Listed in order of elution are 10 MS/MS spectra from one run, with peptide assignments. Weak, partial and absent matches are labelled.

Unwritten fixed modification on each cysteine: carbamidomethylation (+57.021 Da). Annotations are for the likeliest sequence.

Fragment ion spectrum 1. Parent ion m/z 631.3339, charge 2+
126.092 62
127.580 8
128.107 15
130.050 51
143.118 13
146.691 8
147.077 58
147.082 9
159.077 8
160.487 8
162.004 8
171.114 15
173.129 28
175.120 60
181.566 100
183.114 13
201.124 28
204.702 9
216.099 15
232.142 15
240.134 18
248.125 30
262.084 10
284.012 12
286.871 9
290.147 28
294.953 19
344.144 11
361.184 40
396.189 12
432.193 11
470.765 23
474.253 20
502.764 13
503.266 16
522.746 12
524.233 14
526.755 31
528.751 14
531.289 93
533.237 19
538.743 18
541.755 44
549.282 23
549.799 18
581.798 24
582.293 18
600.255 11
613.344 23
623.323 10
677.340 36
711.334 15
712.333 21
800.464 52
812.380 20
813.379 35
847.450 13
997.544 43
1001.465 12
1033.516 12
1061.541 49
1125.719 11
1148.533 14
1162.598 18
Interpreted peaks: 175.120 [y1], 290.147 [y2], 361.184 [y3], 531.289 [y4], 800.464 [y6], 474.253 [y7^2+], 502.764 [y8^2+], 1061.541 [y9], 1162.598 [y10], 581.798 [y10^2+], 201.124 [b2], 470.765 [y8-64^2+], 997.544 [y9-64], 549.799 [y10-64^2+], 183.114 [b2-18], 240.134 [b3-18], 173.129 [a2], 216.099 [TGG internal], 262.084 [GGM[Oxidation] internal], 432.193 [GGM[Oxidation]K[Acetyl] internal], 126.092 [K(ac)-17 immonium], 143.118 [K(ac) immonium], 503.266 [y8^2+ 13C]
Best match: VTGGM[Oxidation]K[Acetyl]VK[Acetyl]ADR
Conf.: 90%
Matched intensity: 45%

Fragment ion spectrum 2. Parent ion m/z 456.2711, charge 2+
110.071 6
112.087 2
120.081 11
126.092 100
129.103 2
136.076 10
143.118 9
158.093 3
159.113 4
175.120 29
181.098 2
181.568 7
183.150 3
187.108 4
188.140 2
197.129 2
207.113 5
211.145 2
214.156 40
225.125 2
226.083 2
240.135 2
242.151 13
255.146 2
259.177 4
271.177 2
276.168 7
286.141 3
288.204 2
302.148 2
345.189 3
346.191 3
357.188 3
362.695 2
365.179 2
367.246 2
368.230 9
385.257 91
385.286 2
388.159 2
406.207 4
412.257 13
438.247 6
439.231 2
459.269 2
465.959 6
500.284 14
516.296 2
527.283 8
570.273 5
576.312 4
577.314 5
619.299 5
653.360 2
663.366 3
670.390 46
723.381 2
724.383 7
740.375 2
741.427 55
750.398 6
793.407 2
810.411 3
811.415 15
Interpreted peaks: 175.120 [y1], 288.204 [y2], 385.257 [y3], 500.284 [y4], 670.390 [y5], 741.427 [y6], 242.151 [b2], 412.257 [b3], 527.283 [b4], 158.093 [y1-17], 271.177 [y2-17], 367.246 [y3-18], 368.230 [y3-17], 653.360 [y5-17], 225.125 [b2-17], 143.118 [a1], 214.156 [a2], 183.150 [PI-28 internal], 211.145 [PI internal], 286.141 [K[Acetyl]D internal], 112.087 [R-17 immonium], 126.092 [K(ac)-17 immonium]
Best match: K[Acetyl]AK[Acetyl]DPIR
Conf.: 90%
Matched intensity: 73%

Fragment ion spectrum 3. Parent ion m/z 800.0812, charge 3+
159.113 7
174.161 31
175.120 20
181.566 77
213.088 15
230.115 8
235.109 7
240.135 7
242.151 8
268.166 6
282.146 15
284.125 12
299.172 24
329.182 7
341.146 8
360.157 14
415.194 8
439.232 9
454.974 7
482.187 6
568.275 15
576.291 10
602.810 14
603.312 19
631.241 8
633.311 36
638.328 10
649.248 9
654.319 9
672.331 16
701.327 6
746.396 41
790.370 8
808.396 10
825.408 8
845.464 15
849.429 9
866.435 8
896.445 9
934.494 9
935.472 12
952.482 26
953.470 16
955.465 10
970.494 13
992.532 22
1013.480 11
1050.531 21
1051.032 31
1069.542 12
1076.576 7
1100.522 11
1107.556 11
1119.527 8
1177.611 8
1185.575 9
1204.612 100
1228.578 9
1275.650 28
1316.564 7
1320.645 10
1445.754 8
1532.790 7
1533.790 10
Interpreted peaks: 175.120 [y1], 439.232 [y3], 576.291 [y4], 633.311 [y5], 746.396 [y6], 845.464 [y7], 992.532 [y8], 1107.556 [y9], 1204.612 [y10], 602.810 [y10^2+], 1275.650 [y11], 638.328 [y11^2+], 1445.754 [y12], 1532.790 [y13], 1050.531 [y18^2+], 299.172 [b2], 866.435 [b7], 953.470 [b8], 282.146 [b2-17], 213.088 [PD internal], 242.151 [K[Acetyl]A internal], 268.166 [K[Acetyl]P internal], 284.125 [APD internal], 329.182 [SK[Acetyl]A internal], 341.146 [PDQ internal], 360.157 [PDF internal], 568.275 [PDQGK[Acetyl] internal], 603.312 [y10^2+ 13C], 1051.032 [y18^2+ 13C], 1533.790 [y13 13C]
Best match: QK[Acetyl]PDQGK[Acetyl]SK[Acetyl]APDFVIGHYTR
Conf.: 75%
Competing matches: [Acetyl]-QKPDQGK[Acetyl]SK[Acetyl]APDFVIGHYTR (10%); anything else (15%)

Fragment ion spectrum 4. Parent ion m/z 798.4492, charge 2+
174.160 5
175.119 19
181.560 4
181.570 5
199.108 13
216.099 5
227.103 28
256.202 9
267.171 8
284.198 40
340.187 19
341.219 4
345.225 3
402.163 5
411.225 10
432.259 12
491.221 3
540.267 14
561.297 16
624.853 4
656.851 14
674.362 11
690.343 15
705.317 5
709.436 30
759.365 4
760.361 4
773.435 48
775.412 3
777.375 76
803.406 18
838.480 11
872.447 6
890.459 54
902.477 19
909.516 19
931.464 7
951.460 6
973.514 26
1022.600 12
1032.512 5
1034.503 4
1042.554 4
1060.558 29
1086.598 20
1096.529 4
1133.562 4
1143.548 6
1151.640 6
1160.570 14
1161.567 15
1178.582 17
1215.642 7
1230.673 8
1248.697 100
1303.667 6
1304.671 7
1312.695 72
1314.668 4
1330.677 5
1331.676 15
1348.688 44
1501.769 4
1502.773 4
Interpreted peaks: 175.119 [y1], 773.435 [y6], 902.477 [y7], 973.514 [y8], 1086.598 [y9], 1215.642 [y10], 1312.695 [y11], 656.851 [y11^2+], 284.198 [b2], 709.436 [y6-64], 838.480 [y7-64], 909.516 [y8-64], 1022.600 [y9-64], 1151.640 [y10-64], 1248.697 [y11-64], 624.853 [y11-64^2+], 267.171 [b2-17], 256.202 [a2], 340.187 [PEL internal], 411.225 [PELA internal], 540.267 [PELAE internal]
Best match: LK[Acetyl]PELAEPLK[Acetyl]AM[Oxidation]R
Conf.: 85%
Competing matches: anything else (15%)
Matched intensity: 50%

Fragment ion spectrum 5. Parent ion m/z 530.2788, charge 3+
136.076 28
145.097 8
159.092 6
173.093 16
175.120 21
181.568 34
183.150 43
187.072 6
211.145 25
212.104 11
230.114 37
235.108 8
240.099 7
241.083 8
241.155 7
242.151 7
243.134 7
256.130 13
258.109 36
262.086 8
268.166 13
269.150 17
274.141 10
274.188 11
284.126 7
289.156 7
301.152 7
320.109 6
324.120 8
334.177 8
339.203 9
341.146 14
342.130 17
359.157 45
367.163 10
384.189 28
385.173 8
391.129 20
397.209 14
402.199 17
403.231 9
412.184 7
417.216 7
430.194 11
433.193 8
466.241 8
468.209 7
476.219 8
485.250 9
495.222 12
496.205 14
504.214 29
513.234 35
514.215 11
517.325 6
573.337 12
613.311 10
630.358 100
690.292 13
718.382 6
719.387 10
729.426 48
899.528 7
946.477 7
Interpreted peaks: 175.120 [y1], 274.188 [y2], 403.231 [y3], 573.337 [y4], 630.358 [y5], 729.426 [y6], 899.528 [y7], 262.086 [b2], 391.129 [b3], 504.214 [b4], 690.292 [b5], 476.219 [a4], 159.092 [W immonium]
Best match: NM[Oxidation]EIWK[Acetyl]VGK[Acetyl]EVR
Conf.: 90%
Matched intensity: 29%

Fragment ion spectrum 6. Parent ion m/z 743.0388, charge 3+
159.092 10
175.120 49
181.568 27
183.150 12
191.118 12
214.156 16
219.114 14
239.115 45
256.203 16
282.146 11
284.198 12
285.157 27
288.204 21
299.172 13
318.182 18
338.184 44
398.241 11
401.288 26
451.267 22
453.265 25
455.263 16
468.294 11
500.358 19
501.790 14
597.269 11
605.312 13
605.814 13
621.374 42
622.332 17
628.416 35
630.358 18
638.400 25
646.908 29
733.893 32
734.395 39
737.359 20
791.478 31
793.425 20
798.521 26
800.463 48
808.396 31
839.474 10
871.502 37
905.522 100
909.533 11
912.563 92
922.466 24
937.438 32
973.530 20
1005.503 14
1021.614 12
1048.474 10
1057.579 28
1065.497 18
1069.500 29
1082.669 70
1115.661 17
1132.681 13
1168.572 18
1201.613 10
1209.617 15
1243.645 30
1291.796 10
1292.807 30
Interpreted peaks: 175.120 [y1], 622.332 [y5], 737.359 [y6], 808.396 [y7], 937.438 [y8], 1065.497 [y9], 1048.474 [y9-17]
Best match: K[Acetyl]SLYTDLEK[Acetyl]QEADYNLGR
Conf.: 35%
Competing matches: anything else (65%)

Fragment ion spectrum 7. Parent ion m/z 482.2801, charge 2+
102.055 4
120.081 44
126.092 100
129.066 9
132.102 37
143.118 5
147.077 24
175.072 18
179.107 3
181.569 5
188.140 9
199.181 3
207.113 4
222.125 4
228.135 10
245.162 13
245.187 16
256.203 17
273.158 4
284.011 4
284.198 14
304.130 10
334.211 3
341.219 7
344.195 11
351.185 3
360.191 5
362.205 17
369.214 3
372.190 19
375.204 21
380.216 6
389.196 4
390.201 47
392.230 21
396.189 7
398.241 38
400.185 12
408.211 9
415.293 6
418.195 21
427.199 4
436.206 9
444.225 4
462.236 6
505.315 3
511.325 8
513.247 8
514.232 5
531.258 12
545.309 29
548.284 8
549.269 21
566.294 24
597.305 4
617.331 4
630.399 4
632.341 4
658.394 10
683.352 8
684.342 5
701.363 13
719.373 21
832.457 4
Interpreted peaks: 132.102 [y1], 245.187 [y2], 415.293 [y3], 175.072 [b2], 549.269 [b5], 719.373 [b6], 360.191 [b6^2+], 832.457 [b7], 304.130 [b3-18], 531.258 [b5-18], 701.363 [b6-18], 351.185 [b6-18^2+], 147.077 [a2], 375.204 [FGK[Acetyl] internal], 398.241 [GK[Acetyl]K[Acetyl] internal], 462.236 [SFGK[Acetyl] internal], 511.325 [GK[Acetyl]K[Acetyl]L internal], 545.309 [FGK[Acetyl]K[Acetyl] internal], 120.081 [F immonium], 126.092 [K(ac)-17 immonium], 143.118 [K(ac) immonium]
Best match: SSFGK[Acetyl]K[Acetyl]LI
Conf.: 90%
Matched intensity: 53%

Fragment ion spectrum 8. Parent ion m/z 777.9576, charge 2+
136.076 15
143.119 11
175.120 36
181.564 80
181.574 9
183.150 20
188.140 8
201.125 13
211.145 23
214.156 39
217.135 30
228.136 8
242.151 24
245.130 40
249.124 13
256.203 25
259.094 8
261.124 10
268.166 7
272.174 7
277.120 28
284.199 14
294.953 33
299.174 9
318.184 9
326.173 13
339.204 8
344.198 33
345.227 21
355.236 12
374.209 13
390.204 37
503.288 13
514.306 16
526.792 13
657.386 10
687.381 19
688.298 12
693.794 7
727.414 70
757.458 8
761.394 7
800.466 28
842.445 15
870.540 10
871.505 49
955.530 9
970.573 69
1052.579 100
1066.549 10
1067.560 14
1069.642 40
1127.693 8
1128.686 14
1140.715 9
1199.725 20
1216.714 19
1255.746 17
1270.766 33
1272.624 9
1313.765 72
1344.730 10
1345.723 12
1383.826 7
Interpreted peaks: 175.120 [y1], 687.381 [y5], 800.466 [y6], 871.505 [y7], 970.573 [y8], 1069.642 [y9], 1216.714 [y10], 1313.765 [y11], 657.386 [y11^2+], 242.151 [b2], 339.204 [b3], 143.119 [a1], 214.156 [a2], 284.199 [VAL internal], 299.174 [ALN internal], 344.198 [PFV internal], 514.306 [PFVVA internal]
Best match: K[Acetyl]APFVVALNK[Acetyl]IDR
Conf.: 90%
Matched intensity: 35%

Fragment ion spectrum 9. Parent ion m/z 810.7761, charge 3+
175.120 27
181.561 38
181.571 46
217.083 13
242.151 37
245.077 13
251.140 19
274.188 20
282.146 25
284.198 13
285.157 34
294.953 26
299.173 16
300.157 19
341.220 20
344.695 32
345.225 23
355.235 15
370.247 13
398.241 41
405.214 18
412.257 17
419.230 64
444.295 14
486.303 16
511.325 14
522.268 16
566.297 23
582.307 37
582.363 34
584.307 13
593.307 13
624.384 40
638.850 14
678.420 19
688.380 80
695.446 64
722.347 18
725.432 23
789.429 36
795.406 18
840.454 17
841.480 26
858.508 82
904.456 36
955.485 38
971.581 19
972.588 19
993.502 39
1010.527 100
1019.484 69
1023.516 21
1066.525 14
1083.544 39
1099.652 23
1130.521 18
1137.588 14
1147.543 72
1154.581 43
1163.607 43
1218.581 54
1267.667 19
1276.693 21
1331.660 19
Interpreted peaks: 175.120 [y1], 345.225 [y2], 444.295 [y3], 688.380 [y5], 344.695 [y5^2+], 789.429 [y6], 904.456 [y7], 1019.484 [y8], 1147.543 [y9], 1218.581 [y10], 1331.660 [y11], 285.157 [b2], 398.241 [b3], 511.325 [b4], 582.363 [b5], 695.446 [b6], 858.508 [b7], 486.303 [b8^2+], 1099.652 [b9], 624.384 [y5-64], 725.432 [y6-64], 840.454 [y7-64], 955.485 [y8-64], 1083.544 [y9-64], 1130.521 [y9-17], 1154.581 [y10-64], 1267.667 [y11-64], 678.420 [b6-17], 841.480 [b7-17], 370.247 [a3], 217.083 [DT internal], 242.151 [LQ internal], 341.220 [NIL internal], 355.235 [LQL internal], 405.214 [YLQ internal], 412.257 [NILA internal]
Best match: K[Acetyl]NILALYLQLAQDDTPM[Oxidation]VK[Acetyl]R
Conf.: 90%
Matched intensity: 61%

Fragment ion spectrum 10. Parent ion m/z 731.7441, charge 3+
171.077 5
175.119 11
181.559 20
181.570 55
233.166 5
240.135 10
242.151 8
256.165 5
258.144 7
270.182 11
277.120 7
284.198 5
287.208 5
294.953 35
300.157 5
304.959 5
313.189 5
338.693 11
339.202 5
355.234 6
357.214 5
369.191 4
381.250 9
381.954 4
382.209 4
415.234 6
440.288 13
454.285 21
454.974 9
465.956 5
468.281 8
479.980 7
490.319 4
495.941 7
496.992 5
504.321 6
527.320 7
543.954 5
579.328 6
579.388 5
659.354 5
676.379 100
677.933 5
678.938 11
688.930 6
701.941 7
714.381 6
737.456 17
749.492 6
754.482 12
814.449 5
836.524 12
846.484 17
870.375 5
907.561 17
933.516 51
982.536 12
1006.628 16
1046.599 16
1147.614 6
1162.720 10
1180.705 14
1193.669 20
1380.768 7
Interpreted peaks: 175.119 [y1], 579.328 [y4], 676.379 [y5], 338.693 [y5^2+], 846.484 [y6], 933.516 [y7], 1046.599 [y8], 1193.669 [y9], 242.151 [b3], 313.189 [b4], 814.449 [b8], 1147.614 [b11], 659.354 [y5-17], 415.234 [y6-17^2+], 382.209 [b5-18], 982.536 [b10-18], 339.202 [K[Acetyl]SV-18 internal], 357.214 [K[Acetyl]SV internal], 468.281 [ISK[Acetyl]P internal]
Best match: AGIASLMK[Acetyl]SVFISK[Acetyl]PYIQR
Conf.: 90%
Matched intensity: 40%

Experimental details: The sample was sourced from Saccharomyces cerevisiae. Bead-beating lysis, reduction/alkylation, LysC digestion (or Sulfo-NHS acetylation plus trypsin for Lys variants), C18 stage-tip desalting; C18 nanoLC 95-min gradient, Orbitrap Eclipse data-dependent HCD MS/MS. The peptides come from proteins digested with trypsin. Fragmentation: HCD; instrument: Orbitrap Eclipse.